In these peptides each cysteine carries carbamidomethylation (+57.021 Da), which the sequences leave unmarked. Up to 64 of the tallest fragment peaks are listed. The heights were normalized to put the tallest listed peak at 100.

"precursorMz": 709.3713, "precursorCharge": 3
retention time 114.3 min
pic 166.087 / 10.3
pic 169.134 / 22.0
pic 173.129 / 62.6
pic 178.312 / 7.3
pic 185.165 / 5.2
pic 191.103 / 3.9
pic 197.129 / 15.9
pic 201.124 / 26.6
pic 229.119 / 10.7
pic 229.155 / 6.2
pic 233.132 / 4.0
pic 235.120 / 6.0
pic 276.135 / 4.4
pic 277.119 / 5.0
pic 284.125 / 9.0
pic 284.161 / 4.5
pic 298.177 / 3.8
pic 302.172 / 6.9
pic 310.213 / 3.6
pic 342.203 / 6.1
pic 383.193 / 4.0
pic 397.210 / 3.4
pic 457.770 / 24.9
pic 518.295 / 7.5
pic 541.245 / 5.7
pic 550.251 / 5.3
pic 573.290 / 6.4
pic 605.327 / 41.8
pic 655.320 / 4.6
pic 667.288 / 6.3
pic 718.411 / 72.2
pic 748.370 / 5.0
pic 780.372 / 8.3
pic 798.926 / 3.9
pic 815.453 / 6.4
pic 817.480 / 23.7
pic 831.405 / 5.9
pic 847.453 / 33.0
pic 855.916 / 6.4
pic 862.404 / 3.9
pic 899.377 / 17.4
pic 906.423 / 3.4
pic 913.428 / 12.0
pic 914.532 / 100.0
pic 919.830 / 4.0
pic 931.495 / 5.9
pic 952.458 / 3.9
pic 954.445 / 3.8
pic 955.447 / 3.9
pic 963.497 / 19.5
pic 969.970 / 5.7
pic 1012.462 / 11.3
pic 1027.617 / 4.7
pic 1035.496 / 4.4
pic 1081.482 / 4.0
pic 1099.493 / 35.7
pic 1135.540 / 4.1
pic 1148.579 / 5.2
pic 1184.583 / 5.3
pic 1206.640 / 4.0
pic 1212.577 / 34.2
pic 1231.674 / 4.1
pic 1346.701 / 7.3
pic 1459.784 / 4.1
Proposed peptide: TVTMPHIDGM(+15.99)LPVISTREL [confident]
Modifications: oxidation on M10
Share of listed intensity explained: 78%
Backbone bonds with an ion: 14 of 18
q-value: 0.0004
Precursor neutral mass: 2125.092 Da
Interpreted peaks: 518.295: y4; 605.327: y5; 718.411: y6; 817.480: y7; 914.532: y8; 457.770: y8²⁺; 1027.617: y9; 1231.674: y11; 1346.701: y12; 1459.784: y13; 798.926: y14²⁺; 847.453: y15²⁺; 963.497: y17²⁺; 201.124: b2; 302.172: b3; 952.458: b9; 1099.493: b10; 550.251: b10²⁺; 1212.577: b11; 655.320: b12²⁺; 815.453: y15-CH4SO²⁺; 931.495: y17-CH4SO²⁺; 284.161: b3-H2O; 1035.496: b10-CH4SO; 1081.482: b10-H2O; 541.245: b10-H2O²⁺; 1148.579: b11-CH4SO; 173.129: a2; 1184.583: a11; 169.134: int(PV-CO); 197.129: int(PV); 229.119: int(ID); 235.120: int(PH); 310.213: int(LPV); 667.288: int(PHIDGM(+15.99))

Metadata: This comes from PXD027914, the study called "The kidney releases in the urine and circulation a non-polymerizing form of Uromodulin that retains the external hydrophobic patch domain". Taxon: Homo sapiens. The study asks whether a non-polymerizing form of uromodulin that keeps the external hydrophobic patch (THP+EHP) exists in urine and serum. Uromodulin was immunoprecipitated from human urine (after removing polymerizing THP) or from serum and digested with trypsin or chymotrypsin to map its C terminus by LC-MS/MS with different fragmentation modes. Conditions of this sample: method: Orbitrap Fusion Lumos, chymotrypsin digest, EThcD. Proteolysis: chymotrypsin. Fragmentation = HCD.